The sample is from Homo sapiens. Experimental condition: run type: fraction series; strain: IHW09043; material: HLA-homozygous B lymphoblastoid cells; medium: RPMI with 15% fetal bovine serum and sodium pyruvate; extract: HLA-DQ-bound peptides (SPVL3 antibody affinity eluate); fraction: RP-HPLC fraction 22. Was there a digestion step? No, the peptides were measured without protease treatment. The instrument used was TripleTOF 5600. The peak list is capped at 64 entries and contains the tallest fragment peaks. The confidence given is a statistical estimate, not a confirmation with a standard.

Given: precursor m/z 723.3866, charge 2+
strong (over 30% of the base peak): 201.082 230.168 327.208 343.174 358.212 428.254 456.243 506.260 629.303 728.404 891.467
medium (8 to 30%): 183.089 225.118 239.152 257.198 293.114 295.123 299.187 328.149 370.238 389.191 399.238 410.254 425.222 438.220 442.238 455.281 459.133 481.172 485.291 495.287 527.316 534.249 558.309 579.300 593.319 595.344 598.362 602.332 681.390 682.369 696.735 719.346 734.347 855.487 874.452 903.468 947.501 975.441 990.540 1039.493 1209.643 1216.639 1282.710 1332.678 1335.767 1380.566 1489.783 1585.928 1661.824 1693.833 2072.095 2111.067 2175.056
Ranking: {"LDGGLVYEAGLKPN": "90%"}
Monoisotopic mass: 1444.7562 Da
Matched intensity: 22%
Bonds covered: 6 of 13
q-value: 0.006
From protein: Serotransferrin (TF, Q29443)
Measured neutral mass: 1444.759 Da
Order not fixed by the main ion series: D2-L5, E8-L11, P13-N14
Explained peaks:
358.21: y3
728.40: y7
891.47: y8
990.54: y9
1332.68: y13
456.24: b5
1216.64: b12
874.45: y8-NH3
428.25: a5